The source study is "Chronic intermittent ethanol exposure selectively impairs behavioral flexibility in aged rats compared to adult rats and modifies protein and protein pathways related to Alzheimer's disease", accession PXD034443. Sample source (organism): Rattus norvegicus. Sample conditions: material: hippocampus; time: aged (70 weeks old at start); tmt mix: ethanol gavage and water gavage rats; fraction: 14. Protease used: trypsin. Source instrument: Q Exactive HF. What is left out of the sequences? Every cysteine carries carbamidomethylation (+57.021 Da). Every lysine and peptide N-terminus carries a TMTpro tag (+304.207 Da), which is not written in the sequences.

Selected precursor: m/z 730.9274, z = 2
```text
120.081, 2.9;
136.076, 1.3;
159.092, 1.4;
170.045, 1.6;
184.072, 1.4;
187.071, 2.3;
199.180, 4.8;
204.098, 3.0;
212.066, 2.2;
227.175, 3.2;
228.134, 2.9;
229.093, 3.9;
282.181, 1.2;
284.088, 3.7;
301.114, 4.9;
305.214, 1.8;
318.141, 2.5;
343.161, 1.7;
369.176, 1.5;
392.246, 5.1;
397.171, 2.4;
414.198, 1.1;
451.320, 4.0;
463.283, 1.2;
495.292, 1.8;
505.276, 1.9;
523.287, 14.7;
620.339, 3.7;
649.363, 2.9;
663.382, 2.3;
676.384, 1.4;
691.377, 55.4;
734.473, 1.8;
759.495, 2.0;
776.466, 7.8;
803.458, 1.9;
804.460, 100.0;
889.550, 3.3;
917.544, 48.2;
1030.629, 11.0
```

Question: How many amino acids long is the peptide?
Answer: Peptide length = 11 residues.

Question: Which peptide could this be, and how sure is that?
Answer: SMPALIIINNA [0.99]

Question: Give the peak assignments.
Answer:
b5 804.460
b4 691.377
b6 917.544
b2 523.287
b7 1030.629
a5 776.466
b1 392.246
y3-NH3 301.114
int(LI-CO) 199.180
int(NN) 229.093
b3 620.339
a6 889.550
int(LI) 227.175
y2 204.098
int(IN) 228.134
y3 318.141
a4 663.382
y2-NH3 187.071
b2-H2O 505.276
intact tag 305.214
a2 495.292
int(PAL) 282.181
y4-NH3 414.198

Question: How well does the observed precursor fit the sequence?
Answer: The theoretical m/z is 730.9269, which gives an error of +0.6 ppm.